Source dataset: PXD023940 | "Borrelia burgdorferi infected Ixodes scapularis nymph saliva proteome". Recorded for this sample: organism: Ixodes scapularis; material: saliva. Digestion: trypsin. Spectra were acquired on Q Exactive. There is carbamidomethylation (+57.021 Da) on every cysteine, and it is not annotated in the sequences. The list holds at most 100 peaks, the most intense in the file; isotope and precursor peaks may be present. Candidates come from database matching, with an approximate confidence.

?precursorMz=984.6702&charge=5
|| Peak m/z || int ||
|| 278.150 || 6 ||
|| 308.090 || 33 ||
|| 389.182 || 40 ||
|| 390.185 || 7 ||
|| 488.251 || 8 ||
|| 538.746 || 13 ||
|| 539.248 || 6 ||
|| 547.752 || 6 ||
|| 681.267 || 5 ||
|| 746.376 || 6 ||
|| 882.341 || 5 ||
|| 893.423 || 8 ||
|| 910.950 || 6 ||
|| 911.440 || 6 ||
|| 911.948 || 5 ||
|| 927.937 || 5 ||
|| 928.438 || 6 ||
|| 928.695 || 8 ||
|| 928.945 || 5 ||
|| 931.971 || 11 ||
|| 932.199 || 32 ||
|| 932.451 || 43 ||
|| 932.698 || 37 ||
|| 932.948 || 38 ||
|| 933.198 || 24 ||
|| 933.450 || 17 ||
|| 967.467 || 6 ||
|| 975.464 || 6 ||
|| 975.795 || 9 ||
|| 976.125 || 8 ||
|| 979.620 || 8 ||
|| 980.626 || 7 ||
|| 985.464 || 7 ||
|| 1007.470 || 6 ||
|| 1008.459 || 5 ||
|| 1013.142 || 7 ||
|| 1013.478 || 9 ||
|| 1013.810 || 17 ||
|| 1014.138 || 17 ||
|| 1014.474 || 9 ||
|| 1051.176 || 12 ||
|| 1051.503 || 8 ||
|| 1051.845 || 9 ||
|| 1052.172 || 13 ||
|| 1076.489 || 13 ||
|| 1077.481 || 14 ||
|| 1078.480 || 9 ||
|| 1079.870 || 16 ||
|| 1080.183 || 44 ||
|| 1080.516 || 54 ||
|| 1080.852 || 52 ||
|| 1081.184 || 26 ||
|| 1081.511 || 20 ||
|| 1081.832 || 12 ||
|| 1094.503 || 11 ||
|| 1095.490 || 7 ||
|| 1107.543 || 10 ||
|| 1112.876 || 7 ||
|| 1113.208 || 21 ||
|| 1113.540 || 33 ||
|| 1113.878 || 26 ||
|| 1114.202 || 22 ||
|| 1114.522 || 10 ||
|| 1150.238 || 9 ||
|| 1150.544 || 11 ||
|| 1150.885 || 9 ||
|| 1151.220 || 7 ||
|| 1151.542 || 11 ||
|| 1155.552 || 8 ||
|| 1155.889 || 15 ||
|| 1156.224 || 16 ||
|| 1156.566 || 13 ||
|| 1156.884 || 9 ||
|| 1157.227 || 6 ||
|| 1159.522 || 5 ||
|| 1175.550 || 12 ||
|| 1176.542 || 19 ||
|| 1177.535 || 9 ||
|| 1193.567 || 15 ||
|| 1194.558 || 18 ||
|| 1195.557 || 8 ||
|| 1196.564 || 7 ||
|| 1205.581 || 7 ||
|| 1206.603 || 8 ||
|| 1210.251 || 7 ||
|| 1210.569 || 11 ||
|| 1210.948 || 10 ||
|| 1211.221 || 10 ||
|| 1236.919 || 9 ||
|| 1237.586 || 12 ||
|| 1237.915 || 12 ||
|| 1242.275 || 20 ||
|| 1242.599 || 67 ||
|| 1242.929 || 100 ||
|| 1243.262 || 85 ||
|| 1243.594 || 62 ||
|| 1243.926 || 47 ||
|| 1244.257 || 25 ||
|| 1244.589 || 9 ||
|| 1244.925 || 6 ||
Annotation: no ion series assigned
Sequence: unassigned
Neutral mass: 4918.315 Da